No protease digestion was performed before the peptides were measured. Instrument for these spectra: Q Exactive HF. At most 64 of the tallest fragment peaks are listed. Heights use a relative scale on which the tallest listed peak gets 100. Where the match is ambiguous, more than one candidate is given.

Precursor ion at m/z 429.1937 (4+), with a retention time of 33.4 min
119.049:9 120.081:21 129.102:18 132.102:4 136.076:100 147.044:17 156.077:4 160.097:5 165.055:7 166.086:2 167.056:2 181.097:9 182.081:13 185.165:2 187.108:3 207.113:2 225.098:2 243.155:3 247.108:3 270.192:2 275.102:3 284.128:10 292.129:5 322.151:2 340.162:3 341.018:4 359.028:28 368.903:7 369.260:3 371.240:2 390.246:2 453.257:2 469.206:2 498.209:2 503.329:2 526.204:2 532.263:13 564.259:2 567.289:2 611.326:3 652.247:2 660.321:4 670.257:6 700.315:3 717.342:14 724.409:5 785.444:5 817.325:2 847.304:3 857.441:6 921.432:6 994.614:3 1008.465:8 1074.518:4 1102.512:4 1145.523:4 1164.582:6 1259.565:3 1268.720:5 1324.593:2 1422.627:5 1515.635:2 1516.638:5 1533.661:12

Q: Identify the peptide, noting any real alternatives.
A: YQYNHSGFGQGRHY
Certainty: very strong, 99%
Next best: none

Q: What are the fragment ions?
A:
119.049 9 ?
120.081 21 Imm-F
129.102 18 ?
132.102 4 ?
136.076 100 Imm-Y
147.044 17 ?
156.077 4 ?
160.097 5 ?
165.055 7 ?
166.086 2 ?
167.056 2 ?
181.097 9 ?
182.081 13 y1
185.165 2 ?
187.108 3 ?
207.113 2 ?
225.098 2 HS internal
243.155 3 ?
247.108 3 ?
270.192 2 ?
275.102 3 b2-NH3
284.128 10 ?
292.129 5 b2
322.151 2 y5-NH3 2+
340.162 3 ?
341.018 4 ?
359.028 28 ?
368.903 7 ?
369.260 3 ?
371.240 2 ?
390.246 2 ?
453.257 2 ?
469.206 2 ?
498.209 2 ?
503.329 2 ?
526.204 2 ?
532.263 13 y4
564.259 2 y10-H2O 2+
567.289 2 ?
611.326 3 ?
652.247 2 ?
660.321 4 y5
670.257 6 ?
700.315 3 y6-NH3
717.342 14 y6
724.409 5 ?
785.444 5 ?
817.325 2 ?
847.304 3 ?
857.441 6 ?
921.432 6 y8
994.614 3 ?
1008.465 8 y9
1074.518 4 ?
1102.512 4 ?
1145.523 4 y10
1164.582 6 ?
1259.565 3 y11
1268.720 5 ?
1324.593 2 ?
1422.627 5 y12
1515.635 2 ?
1516.638 5 ?
1533.661 12 y13-NH3

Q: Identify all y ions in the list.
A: y1, y4, y5, y6, y8, y9, y10, y11 and y12.

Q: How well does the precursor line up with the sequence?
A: Expected m/z 429.1934; deviation +0.8 ppm.